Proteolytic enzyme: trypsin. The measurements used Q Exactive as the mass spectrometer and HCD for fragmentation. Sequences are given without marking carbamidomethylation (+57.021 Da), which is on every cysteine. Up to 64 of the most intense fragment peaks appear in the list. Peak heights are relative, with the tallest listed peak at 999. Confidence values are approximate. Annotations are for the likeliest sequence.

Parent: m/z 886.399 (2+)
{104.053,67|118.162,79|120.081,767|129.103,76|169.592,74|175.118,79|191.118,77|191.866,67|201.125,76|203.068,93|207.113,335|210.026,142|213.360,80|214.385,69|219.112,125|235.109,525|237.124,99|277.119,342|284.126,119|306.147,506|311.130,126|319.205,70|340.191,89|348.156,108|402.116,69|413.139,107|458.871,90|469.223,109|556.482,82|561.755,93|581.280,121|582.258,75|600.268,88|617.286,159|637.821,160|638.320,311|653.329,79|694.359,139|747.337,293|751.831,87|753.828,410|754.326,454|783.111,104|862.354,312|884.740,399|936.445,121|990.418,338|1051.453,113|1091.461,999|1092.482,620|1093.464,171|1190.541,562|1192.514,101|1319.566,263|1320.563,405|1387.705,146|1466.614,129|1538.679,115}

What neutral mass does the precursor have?
In daltons, 1770.783, from (m/z − 1.00728) × 2.

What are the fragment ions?
104.053 → imm(M)
120.081 → imm(F)
175.118 → y(1)
191.118 → internal-FA-CO
201.125 → internal-VT
207.113 → a(2)
219.112 → internal-FA
235.109 → b(2)
277.119 → internal-FE
306.147 → b(3)
348.156 → internal-AFE
469.223 → y(3)
582.258 → b(5)
600.268 → y(4)
747.337 → y(5)
862.354 → y(6)
990.418 → y(7)
1091.461 → y(8)
1190.541 → y(9)
1319.566 → y(10)
1320.563 → y(10) isotope

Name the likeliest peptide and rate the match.
SFAFEVTQDFMMYR
Probability: 0.99